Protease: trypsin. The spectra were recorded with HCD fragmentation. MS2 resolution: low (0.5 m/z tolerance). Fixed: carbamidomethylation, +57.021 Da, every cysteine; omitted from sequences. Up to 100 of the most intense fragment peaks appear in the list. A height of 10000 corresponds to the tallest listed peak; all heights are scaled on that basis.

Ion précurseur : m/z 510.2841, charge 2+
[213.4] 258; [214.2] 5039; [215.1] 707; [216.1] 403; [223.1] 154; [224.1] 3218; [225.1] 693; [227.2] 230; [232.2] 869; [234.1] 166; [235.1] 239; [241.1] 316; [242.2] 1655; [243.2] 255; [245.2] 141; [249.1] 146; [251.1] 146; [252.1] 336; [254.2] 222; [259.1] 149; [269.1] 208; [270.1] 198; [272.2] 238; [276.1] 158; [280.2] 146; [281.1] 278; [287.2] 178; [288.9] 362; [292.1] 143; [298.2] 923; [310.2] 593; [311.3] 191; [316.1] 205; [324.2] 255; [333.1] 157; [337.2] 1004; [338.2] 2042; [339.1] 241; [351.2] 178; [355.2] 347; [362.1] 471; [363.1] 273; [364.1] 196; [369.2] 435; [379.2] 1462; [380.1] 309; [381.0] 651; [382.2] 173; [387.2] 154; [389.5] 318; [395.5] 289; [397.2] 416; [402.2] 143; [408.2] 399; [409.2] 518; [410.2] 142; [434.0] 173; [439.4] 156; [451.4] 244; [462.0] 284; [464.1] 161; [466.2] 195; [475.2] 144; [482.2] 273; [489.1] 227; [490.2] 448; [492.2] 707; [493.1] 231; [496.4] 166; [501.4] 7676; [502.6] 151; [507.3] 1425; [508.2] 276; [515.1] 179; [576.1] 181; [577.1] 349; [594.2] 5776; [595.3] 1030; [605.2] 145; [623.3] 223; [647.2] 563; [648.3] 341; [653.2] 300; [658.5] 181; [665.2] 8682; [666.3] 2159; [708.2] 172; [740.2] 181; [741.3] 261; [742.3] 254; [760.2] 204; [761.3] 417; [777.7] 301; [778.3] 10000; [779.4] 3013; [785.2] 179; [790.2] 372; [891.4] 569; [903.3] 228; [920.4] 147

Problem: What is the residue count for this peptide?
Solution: A total of 9 residues.

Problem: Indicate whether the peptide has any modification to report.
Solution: No modifications to list.

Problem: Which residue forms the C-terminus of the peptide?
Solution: Arginine [R].

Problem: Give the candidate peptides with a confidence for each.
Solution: QIIASQFGR - high

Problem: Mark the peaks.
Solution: y7 at 778.3 | y6 at 665.2 | parent-H2O^2 at 501.4 | y5 at 594.2 | a2 at 214.2 | b2-H2O at 224.1 | y7 isotope at 779.4 | y6 isotope at 666.3 | b3-NH3 at 338.2 | b2 at 242.2 | y3 at 379.2 | y4 at 507.3 | y5 isotope at 595.3 | b3-H2O at 337.2 | y2 at 232.2 | y8 at 891.4 | y6-H2O at 647.2 | b4-NH3 at 409.2 | y3-NH3 at 362.1 | y4-NH3 at 490.2 | b4-H2O at 408.2 | b3 at 355.2 | y3 isotope at 380.1 | y4 isotope at 508.2 | b6-H2O at 623.3 | b4-NH3 isotope at 410.2

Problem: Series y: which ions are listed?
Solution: y2, y3, y4, y5, y6, y7 and y8.

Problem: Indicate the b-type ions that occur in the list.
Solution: b2 and b3.

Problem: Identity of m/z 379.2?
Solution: m/z 379.2 is labelled y3, which refers to the last 3 residues (FGR), charge 1+.

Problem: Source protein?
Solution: Protein-arginine-phosphatase (ywlE, P39155), residues 89 to 97.